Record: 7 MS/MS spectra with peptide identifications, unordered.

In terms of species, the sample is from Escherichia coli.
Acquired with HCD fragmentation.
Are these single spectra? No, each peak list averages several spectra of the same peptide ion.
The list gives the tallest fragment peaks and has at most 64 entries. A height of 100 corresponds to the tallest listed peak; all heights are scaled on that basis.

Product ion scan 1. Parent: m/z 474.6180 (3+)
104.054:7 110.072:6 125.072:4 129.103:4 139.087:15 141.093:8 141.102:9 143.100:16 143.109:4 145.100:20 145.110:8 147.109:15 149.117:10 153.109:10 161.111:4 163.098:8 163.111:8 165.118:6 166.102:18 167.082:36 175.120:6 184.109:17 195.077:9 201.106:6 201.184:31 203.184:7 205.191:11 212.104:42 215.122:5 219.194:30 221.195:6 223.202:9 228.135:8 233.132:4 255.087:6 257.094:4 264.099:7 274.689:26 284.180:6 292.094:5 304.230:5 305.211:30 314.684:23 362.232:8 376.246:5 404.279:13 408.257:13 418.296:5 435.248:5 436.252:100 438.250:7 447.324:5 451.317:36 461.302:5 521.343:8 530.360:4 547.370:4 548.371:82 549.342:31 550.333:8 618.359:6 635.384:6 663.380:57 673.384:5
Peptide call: (itraq8)-MINPNPK(itraq8) (0.98)
Mods: an iTRAQ 8-plex tag on the N-terminus and an iTRAQ 8-plex tag on K7
Explained intensity: 43%
Organism: Escherichia coli
Fragment annotation:
104.054 7 imm. M
110.072 6 n/a
125.072 4 n/a
129.103 4 n/a
139.087 15 n/a
141.093 8 n/a
141.102 9 n/a
143.100 16 n/a
143.109 4 n/a
145.100 20 n/a
145.110 8 n/a
147.109 15 n/a
149.117 10 n/a
153.109 10 n/a
161.111 4 n/a
163.098 8 n/a
163.111 8 n/a
165.118 6 n/a
166.102 18 n/a
167.082 36 n/a
175.120 6 n/a
184.109 17 n/a
195.077 9 n/a
201.106 6 n/a
201.184 31 n/a
203.184 7 n/a
205.191 11 n/a
212.104 42 n/a
215.122 5 n/a
219.194 30 n/a
221.195 6 n/a
223.202 9 n/a
228.135 8 n/a
233.132 4 n/a
255.087 6 n/a
257.094 4 n/a
264.099 7 n/a
274.689 26 y2++
284.180 6 n/a
292.094 5 n/a
304.230 5 n/a
305.211 30 cleaved tag
314.684 23 n/a
362.232 8 n/a
376.246 5 n/a
404.279 13 n/a
408.257 13 a1
418.296 5 n/a
435.248 5 n/a
436.252 100 b1
438.250 7 n/a
447.324 5 n/a
451.317 36 y1
461.302 5 n/a
521.343 8 a2
530.360 4 y2-H2O
547.370 4 n/a
548.371 82 y2
549.342 31 b2
550.333 8 n/a
618.359 6 n/a
635.384 6 a3
663.380 57 b3
673.384 5 n/a

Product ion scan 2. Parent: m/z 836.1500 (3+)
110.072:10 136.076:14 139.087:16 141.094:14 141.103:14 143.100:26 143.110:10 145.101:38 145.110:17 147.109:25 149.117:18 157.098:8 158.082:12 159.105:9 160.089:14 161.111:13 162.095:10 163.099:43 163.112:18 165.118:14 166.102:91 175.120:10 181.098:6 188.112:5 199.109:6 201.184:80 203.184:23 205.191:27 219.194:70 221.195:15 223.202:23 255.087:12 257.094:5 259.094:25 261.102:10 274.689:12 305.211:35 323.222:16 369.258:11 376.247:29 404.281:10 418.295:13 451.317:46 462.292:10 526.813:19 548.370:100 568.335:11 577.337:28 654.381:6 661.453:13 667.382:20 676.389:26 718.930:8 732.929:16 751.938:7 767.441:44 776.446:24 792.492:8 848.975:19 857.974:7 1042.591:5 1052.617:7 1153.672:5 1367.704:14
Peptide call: (itraq8)-K(itraq8)GEETPTLSYMLPK(itraq8) (0.99)
Mods: an iTRAQ 8-plex tag on the N-terminus, an iTRAQ 8-plex tag on K1 and an iTRAQ 8-plex tag on K14
Explained intensity: 36%
Organism: Escherichia coli
Fragment annotation:
110.072 10 n/a
136.076 14 imm. Y
139.087 16 n/a
141.094 14 n/a
141.103 14 n/a
143.100 26 n/a
143.110 10 n/a
145.101 38 n/a
145.110 17 n/a
147.109 25 n/a
149.117 18 n/a
157.098 8 n/a
158.082 12 n/a
159.105 9 n/a
160.089 14 n/a
161.111 13 n/a
162.095 10 n/a
163.099 43 n/a
163.112 18 n/a
165.118 14 n/a
166.102 91 n/a
175.120 10 n/a
181.098 6 n/a
188.112 5 n/a
199.109 6 n/a
201.184 80 n/a
203.184 23 n/a
205.191 27 n/a
219.194 70 n/a
221.195 15 n/a
223.202 23 n/a
255.087 12 n/a
257.094 5 n/a
259.094 25 n/a
261.102 10 n/a
274.689 12 y2++
305.211 35 cleaved tag
323.222 16 n/a
369.258 11 b1++
376.247 29 n/a
404.281 10 n/a
418.295 13 n/a
451.317 46 y1
462.292 10 b3++
526.813 19 b4++
548.370 100 y2
568.335 11 b5-H2O++
577.337 28 b5++
654.381 6 n/a
661.453 13 y3
667.382 20 b7-H2O++
676.389 26 b7++
718.930 8 n/a
732.929 16 b8++
751.938 7 n/a
767.441 44 b9-H2O++
776.446 24 b9++
792.492 8 y4
848.975 19 b10-H2O++
857.974 7 b10++
1042.591 5 y6
1052.617 7 b4
1153.672 5 b5
1367.704 14 n/a

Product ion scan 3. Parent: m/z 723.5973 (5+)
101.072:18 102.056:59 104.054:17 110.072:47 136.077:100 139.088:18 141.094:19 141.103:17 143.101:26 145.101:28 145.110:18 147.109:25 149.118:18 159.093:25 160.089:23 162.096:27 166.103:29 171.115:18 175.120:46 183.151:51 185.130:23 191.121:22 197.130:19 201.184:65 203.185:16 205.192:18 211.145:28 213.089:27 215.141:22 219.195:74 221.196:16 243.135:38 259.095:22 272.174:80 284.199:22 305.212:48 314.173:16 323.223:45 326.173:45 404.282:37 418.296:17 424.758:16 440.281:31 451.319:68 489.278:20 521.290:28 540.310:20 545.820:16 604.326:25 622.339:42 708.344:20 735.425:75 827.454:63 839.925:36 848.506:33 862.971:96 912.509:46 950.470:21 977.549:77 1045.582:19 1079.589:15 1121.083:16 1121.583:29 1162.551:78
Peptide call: (itraq8)-TDTLLEIAVLPLDSYAK(itraq8)PDIEANYQGR (0.90)
Mods: an iTRAQ 8-plex tag on the N-terminus and an iTRAQ 8-plex tag on K17
Explained intensity: 36%
Fragment annotation:
101.072 18 imm. Q
102.056 59 imm. E
104.054 17 n/a
110.072 47 n/a
136.077 100 imm. Y
139.088 18 n/a
141.094 19 n/a
141.103 17 n/a
143.101 26 n/a
145.101 28 n/a
145.110 18 n/a
147.109 25 n/a
149.118 18 n/a
159.093 25 n/a
160.089 23 n/a
162.096 27 n/a
166.103 29 n/a
171.115 18 n/a
175.120 46 y1
183.151 51 n/a
185.130 23 n/a
191.121 22 n/a
197.130 19 n/a
201.184 65 n/a
203.185 16 n/a
205.192 18 n/a
211.145 28 n/a
213.089 27 n/a
215.141 22 n/a
219.195 74 n/a
221.196 16 n/a
243.135 38 n/a
259.095 22 n/a
272.174 80 n/a
284.199 22 internal IAV
305.212 48 cleaved tag
314.173 16 internal EIA
323.223 45 n/a
326.173 45 internal PLD
404.282 37 n/a
418.296 17 n/a
424.758 16 n/a
440.281 31 n/a
451.319 68 n/a
489.278 20 n/a
521.290 28 b2
540.310 20 n/a
545.820 16 n/a
604.326 25 b3-H2O
622.339 42 b3
708.344 20 y6
735.425 75 b4
827.454 63 n/a
839.925 36 n/a
848.506 33 b5
862.971 96 n/a
912.509 46 n/a
950.470 21 y8
977.549 77 b6
1045.582 19 n/a
1079.589 15 n/a
1121.083 16 y17++
1121.583 29 y17++ 13C
1162.551 78 y10

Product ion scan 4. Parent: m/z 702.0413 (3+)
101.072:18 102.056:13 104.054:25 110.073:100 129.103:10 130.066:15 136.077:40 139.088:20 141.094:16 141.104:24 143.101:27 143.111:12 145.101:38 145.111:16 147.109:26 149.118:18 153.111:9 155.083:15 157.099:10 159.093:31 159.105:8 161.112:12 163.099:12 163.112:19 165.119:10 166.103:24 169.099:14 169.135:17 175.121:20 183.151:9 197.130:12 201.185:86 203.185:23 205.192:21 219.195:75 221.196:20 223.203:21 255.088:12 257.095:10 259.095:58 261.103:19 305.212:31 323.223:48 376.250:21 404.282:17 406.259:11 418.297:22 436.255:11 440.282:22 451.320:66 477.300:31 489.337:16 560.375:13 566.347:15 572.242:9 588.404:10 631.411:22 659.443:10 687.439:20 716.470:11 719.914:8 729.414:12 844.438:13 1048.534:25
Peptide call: (itraq8)-TAPLMDDVLDYDK(itraq8) (0.99)
Mods: an iTRAQ 8-plex tag on the N-terminus and an iTRAQ 8-plex tag on K13
Explained intensity: 21%
Organism: Escherichia coli
Fragment annotation:
101.072 18 n/a
102.056 13 n/a
104.054 25 imm. M
110.073 100 n/a
129.103 10 n/a
130.066 15 n/a
136.077 40 imm. Y
139.088 20 n/a
141.094 16 n/a
141.104 24 n/a
143.101 27 n/a
143.111 12 n/a
145.101 38 n/a
145.111 16 n/a
147.109 26 n/a
149.118 18 n/a
153.111 9 n/a
155.083 15 n/a
157.099 10 n/a
159.093 31 n/a
159.105 8 n/a
161.112 12 n/a
163.099 12 n/a
163.112 19 n/a
165.119 10 n/a
166.103 24 n/a
169.099 14 n/a
169.135 17 n/a
175.121 20 n/a
183.151 9 n/a
197.130 12 n/a
201.185 86 n/a
203.185 23 n/a
205.192 21 n/a
219.195 75 n/a
221.196 20 n/a
223.203 21 n/a
255.088 12 n/a
257.095 10 n/a
259.095 58 n/a
261.103 19 n/a
305.212 31 cleaved tag
323.223 48 n/a
376.250 21 n/a
404.282 17 n/a
406.259 11 b1
418.297 22 n/a
436.255 11 n/a
440.282 22 n/a
451.320 66 y1
477.300 31 b2
489.337 16 n/a
560.375 13 n/a
566.347 15 y2
572.242 9 n/a
588.404 10 n/a
631.411 22 n/a
659.443 10 a4
687.439 20 b4
716.470 11 n/a
719.914 8 n/a
729.414 12 y3
844.438 13 y4
1048.534 25 b7

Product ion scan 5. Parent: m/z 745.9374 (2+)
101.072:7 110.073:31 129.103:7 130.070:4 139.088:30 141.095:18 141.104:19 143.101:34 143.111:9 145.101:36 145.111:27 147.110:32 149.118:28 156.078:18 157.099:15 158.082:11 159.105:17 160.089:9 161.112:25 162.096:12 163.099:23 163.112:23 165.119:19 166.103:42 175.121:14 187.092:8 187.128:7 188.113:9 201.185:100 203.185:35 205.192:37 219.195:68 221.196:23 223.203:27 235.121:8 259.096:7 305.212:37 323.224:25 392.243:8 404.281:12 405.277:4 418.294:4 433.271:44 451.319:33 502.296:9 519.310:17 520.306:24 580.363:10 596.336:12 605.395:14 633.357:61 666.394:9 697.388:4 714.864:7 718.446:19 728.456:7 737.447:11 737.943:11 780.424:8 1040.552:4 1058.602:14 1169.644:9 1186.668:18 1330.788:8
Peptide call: (itraq8)-QYTTLEK(itraq8) (0.90)
Mods: an iTRAQ 8-plex tag on the N-terminus and an iTRAQ 8-plex tag on K7
Explained intensity: 14%
Organism: Escherichia coli
Fragment annotation:
101.072 7 imm. Q
110.073 31 n/a
129.103 7 n/a
130.070 4 n/a
139.088 30 n/a
141.095 18 n/a
141.104 19 n/a
143.101 34 n/a
143.111 9 n/a
145.101 36 n/a
145.111 27 n/a
147.110 32 n/a
149.118 28 n/a
156.078 18 n/a
157.099 15 n/a
158.082 11 n/a
159.105 17 n/a
160.089 9 n/a
161.112 25 n/a
162.096 12 n/a
163.099 23 n/a
163.112 23 n/a
165.119 19 n/a
166.103 42 n/a
175.121 14 n/a
187.092 8 n/a
187.128 7 n/a
188.113 9 n/a
201.185 100 n/a
203.185 35 n/a
205.192 37 n/a
219.195 68 n/a
221.196 23 n/a
223.203 27 n/a
235.121 8 n/a
259.096 7 n/a
305.212 37 cleaved tag
323.224 25 n/a
392.243 8 n/a
404.281 12 n/a
405.277 4 a1
418.294 4 n/a
433.271 44 b1
451.319 33 y1
502.296 9 n/a
519.310 17 n/a
520.306 24 n/a
580.363 10 y2
596.336 12 b2
605.395 14 n/a
633.357 61 n/a
666.394 9 n/a
697.388 4 b3
714.864 7 n/a
718.446 19 n/a
728.456 7 n/a
737.447 11 n/a
737.943 11 n/a
780.424 8 b4-H2O
1040.552 4 b6
1058.602 14 y6
1169.644 9 n/a
1186.668 18 n/a
1330.788 8 n/a

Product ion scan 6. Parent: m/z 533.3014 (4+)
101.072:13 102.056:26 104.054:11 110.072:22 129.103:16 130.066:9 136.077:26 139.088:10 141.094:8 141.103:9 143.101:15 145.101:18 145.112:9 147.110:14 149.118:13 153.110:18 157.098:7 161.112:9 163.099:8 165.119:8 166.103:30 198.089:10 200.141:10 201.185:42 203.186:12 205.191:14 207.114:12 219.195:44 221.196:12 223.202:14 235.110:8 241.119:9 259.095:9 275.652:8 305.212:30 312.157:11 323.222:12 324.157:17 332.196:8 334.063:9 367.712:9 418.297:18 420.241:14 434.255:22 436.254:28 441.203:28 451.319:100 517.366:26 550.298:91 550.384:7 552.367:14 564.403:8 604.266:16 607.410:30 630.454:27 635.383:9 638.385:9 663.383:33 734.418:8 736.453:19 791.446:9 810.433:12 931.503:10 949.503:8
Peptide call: (itraq8)-MNIAGASFANIEGVK(itraq8) (0.99)
Mods: an iTRAQ 8-plex tag on the N-terminus and an iTRAQ 8-plex tag on K15
Explained intensity: 37%
Organism: Escherichia coli
Fragment annotation:
101.072 13 n/a
102.056 26 imm. E
104.054 11 imm. M
110.072 22 n/a
129.103 16 n/a
130.066 9 n/a
136.077 26 n/a
139.088 10 n/a
141.094 8 n/a
141.103 9 n/a
143.101 15 n/a
145.101 18 n/a
145.112 9 n/a
147.110 14 n/a
149.118 13 n/a
153.110 18 n/a
157.098 7 n/a
161.112 9 n/a
163.099 8 n/a
165.119 8 n/a
166.103 30 n/a
198.089 10 n/a
200.141 10 n/a
201.185 42 n/a
203.186 12 n/a
205.191 14 n/a
207.114 12 n/a
219.195 44 n/a
221.196 12 n/a
223.202 14 n/a
235.110 8 n/a
241.119 9 n/a
259.095 9 n/a
275.652 8 n/a
305.212 30 cleaved tag
312.157 11 n/a
323.222 12 n/a
324.157 17 n/a
332.196 8 n/a
334.063 9 n/a
367.712 9 y12++++
418.297 18 n/a
420.241 14 n/a
434.255 22 n/a
436.254 28 b1
441.203 28 n/a
451.319 100 y1
517.366 26 n/a
550.298 91 b2
550.384 7 y2
552.367 14 n/a
564.403 8 n/a
604.266 16 n/a
607.410 30 y3
630.454 27 n/a
635.383 9 a3
638.385 9 n/a
663.383 33 b3
734.418 8 b4
736.453 19 y4
791.446 9 b5
810.433 12 n/a
931.503 10 b7-H2O
949.503 8 b7

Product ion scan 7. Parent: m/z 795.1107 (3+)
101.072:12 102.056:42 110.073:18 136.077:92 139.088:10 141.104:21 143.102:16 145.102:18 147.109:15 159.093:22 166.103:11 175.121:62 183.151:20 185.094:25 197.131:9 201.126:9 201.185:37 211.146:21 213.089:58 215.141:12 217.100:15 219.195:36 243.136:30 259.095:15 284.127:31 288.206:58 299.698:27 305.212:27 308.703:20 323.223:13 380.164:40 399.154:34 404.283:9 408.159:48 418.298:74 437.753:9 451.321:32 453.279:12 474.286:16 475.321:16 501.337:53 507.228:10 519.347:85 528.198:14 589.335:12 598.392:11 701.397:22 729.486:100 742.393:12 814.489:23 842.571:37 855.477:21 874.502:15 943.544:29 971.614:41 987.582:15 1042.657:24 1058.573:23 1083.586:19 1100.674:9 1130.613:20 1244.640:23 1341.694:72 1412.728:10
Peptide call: (itraq8)-LTPLLEAPDADELLNWLR (0.99)
Mods: an iTRAQ 8-plex tag on the N-terminus
Explained intensity: 59%
Organism: Escherichia coli
Fragment annotation:
101.072 12 n/a
102.056 42 imm. E
110.073 18 n/a
136.077 92 n/a
139.088 10 n/a
141.104 21 n/a
143.102 16 n/a
145.102 18 n/a
147.109 15 n/a
159.093 22 imm. W
166.103 11 n/a
175.121 62 y1
183.151 20 internal PL-CO
185.094 25 internal PD-CO
197.131 9 n/a
201.126 9 n/a
201.185 37 n/a
211.146 21 internal PL
213.089 58 internal PD
215.141 12 internal LE-CO
217.100 15 n/a
219.195 36 n/a
243.136 30 internal LE
259.095 15 n/a
284.127 31 internal APD
288.206 58 y2
299.698 27 n/a
305.212 27 cleaved tag
308.703 20 n/a
323.223 13 n/a
380.164 40 n/a
399.154 34 internal PDAD
404.283 9 n/a
408.159 48 n/a
418.298 74 b1
437.753 9 n/a
451.321 32 n/a
453.279 12 internal PLLE
474.286 16 y3
475.321 16 n/a
501.337 53 b2-H2O
507.228 10 n/a
519.347 85 b2
528.198 14 internal PDADE
589.335 12 n/a
598.392 11 b3-H2O
701.397 22 n/a
729.486 100 b4
742.393 12 n/a
814.489 23 n/a
842.571 37 b5
855.477 21 n/a
874.502 15 n/a
943.544 29 y7
971.614 41 b6
987.582 15 n/a
1042.657 24 b7
1058.573 23 y8
1083.586 19 n/a
1100.674 9 n/a
1130.613 20 n/a
1244.640 23 y10
1341.694 72 y11
1412.728 10 y12